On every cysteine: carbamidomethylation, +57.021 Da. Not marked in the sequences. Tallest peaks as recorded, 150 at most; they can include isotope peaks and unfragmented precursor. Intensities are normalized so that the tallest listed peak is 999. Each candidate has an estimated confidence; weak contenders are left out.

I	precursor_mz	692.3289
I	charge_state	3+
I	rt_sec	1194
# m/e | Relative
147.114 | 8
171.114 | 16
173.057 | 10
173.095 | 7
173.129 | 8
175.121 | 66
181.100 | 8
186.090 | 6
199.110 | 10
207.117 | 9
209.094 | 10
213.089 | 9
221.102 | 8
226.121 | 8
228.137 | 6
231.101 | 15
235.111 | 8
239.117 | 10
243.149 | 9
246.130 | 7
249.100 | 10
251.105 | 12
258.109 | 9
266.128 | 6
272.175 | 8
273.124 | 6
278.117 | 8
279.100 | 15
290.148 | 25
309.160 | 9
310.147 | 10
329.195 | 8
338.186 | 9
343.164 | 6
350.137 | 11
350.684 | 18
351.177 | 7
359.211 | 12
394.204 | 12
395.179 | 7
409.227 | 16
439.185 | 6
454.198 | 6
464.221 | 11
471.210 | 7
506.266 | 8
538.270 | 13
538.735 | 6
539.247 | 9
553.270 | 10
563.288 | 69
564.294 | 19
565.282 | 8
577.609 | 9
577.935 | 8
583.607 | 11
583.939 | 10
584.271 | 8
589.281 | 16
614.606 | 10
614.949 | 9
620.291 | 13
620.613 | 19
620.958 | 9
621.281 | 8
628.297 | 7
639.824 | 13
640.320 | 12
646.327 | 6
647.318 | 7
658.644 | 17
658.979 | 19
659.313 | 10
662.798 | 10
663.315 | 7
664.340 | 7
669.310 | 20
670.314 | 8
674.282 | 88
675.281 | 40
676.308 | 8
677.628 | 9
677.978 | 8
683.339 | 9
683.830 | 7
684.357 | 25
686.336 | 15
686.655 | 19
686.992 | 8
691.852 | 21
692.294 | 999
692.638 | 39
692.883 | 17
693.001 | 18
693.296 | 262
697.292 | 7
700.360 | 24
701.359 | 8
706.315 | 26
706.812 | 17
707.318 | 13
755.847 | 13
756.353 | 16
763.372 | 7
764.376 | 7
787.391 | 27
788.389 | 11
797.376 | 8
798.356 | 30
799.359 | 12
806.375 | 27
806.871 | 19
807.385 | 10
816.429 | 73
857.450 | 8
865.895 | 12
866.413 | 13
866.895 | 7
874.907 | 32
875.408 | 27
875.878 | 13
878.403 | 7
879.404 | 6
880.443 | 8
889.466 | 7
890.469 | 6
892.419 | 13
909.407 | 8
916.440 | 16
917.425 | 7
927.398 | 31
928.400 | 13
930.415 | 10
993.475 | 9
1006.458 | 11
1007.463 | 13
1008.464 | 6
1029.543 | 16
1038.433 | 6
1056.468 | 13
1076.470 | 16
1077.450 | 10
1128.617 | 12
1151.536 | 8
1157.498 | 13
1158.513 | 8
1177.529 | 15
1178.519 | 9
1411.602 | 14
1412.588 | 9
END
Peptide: TPQHTVSFTCESHGFSPR
Certainty: confident, 99%
Competing matches: none close
PTMs: only the fixed ones | Formula: C89H131N27O29S | Calculated mass: 2073.9327 Da | Precursor neutral mass: 2073.965 Da | Cleavage: one end was not made by the enzyme | Stretches of unproven order: G14-F15
Matched peaks:
- y1, 175.121
- y2, 272.175
- y3, 359.211
- y5, 563.288
- y6, 700.360
- y6 2+, 350.684
- y7, 787.391
- y7 2+, 394.204
- y8, 916.440
- y9, 1076.470
- y9 2+, 538.735
- y10, 1177.529
- y11 2+, 662.798
- y12, 1411.602
- y12 2+, 706.315
- y13 2+, 755.847
- y14 2+, 806.375
- y15 2+, 874.907
- y15 3+, 583.607
- y17 3+, 658.644
- b2, 199.110
- b4, 464.221
- b5, 565.282
- b6, 664.340
- y6-NH3, 683.339
- y14-H2O 2+, 797.376
- y15-H2O 2+, 865.895
- y16-NH3 2+, 930.415
- b2-H2O, 181.100
- b3-H2O, 309.160
- b3-NH3, 310.147
- b6-H2O, 646.327
- b6-NH3, 647.318
- b8-H2O, 880.443
- a2, 171.114
- precursor-H2O 3+, 686.336
- precursor-NH3 3+, 686.655
- internal-HTV, 338.186
- y5 13C, 564.294
- y15 3+ 13C, 583.939
- y15 3+ 13C2, 584.271
- y17 3+ 13C, 658.979
- y17 3+ 13C2, 659.313
- precursor-NH3 3+ 13C, 686.992
- y6 13C, 701.359
- y12 2+ 13C, 706.812
- y12 2+ 13C2, 707.318
- y13 2+ 13C, 756.353
- y7 13C, 788.389
- y14 2+ 13C, 806.871
- y15 2+ 13C, 875.408

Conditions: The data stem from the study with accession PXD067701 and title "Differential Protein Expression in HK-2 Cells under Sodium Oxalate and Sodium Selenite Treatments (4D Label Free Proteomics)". The sample was prepared from Homo sapiens. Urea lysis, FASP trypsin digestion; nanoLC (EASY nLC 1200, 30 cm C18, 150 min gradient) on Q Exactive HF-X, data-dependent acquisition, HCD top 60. Protein cleavage by trypsin. The fragments were produced by HCD.